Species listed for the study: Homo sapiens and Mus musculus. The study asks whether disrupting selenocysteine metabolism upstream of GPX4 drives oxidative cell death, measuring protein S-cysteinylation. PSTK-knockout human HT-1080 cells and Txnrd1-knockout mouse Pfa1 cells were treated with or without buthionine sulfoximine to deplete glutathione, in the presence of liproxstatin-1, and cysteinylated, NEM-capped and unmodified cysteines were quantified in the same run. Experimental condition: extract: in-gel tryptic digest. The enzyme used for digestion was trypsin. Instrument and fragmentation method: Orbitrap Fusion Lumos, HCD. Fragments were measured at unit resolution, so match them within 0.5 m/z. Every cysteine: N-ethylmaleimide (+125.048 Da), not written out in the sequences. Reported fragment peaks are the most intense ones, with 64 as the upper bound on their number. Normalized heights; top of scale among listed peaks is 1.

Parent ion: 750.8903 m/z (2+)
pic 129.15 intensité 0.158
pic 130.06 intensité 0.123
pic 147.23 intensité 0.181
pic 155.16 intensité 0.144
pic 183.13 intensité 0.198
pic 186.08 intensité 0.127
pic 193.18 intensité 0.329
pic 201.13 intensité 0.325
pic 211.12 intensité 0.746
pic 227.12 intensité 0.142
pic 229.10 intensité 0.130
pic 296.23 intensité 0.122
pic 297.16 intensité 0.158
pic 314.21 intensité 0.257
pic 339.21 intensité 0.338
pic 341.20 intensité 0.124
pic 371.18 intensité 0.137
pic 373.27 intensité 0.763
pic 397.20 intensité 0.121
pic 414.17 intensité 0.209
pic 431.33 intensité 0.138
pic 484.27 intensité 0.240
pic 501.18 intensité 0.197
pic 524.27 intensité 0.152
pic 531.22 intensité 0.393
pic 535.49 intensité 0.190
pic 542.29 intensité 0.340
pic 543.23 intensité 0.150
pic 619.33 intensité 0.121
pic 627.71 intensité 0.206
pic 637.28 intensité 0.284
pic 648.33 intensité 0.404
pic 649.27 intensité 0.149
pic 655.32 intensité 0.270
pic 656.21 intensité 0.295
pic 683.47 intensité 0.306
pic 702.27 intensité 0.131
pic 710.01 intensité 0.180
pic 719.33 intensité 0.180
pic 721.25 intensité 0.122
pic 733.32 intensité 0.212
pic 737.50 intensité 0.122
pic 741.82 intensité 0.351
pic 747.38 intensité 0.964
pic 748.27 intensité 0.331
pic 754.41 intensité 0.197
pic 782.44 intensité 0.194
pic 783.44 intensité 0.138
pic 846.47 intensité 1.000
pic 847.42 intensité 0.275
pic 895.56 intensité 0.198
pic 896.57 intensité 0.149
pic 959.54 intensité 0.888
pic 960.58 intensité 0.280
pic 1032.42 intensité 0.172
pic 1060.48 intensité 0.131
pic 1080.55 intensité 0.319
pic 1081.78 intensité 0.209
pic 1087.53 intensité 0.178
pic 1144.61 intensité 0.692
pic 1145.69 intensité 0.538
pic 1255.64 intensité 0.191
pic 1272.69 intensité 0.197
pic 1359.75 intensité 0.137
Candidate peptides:
- (ac)-VSQGQLVVM(ox)QPEK: about even
Precursor neutral mass: 1499.766 Da
Ion assignments: y1 +K (147.23); y3 +PE (373.27); y4 +Q (501.18); y5 +M(ox) (648.33); y6 +V (747.38); y7 +V (846.47); y8 +L (959.54); y9 +Q (1087.53); y10 +G (1144.61); y11 +Q (1272.69); y12 +S (1359.75); b2 +(ac)-VS (229.10); b4 +QG (414.17); b5 +Q (542.29); b6 +L (655.32); b7 +V (754.41); y1-H2O (129.15); y4-NH3 (484.27); y9-H2O^2+ (535.49); y11-NH3 (1255.64); b2-H2O (211.12); b3-H2O (339.21); b4-NH3 (397.20); b5-H2O (524.27); a2 (201.13); b6-H2O or y11^2+ (637.28); p-H2O^2+ (741.82); b5 isotope (543.23); y5 isotope (649.27); y6 isotope (748.27); y7 isotope (847.42); y8 isotope (960.58); y10 isotope (1145.69)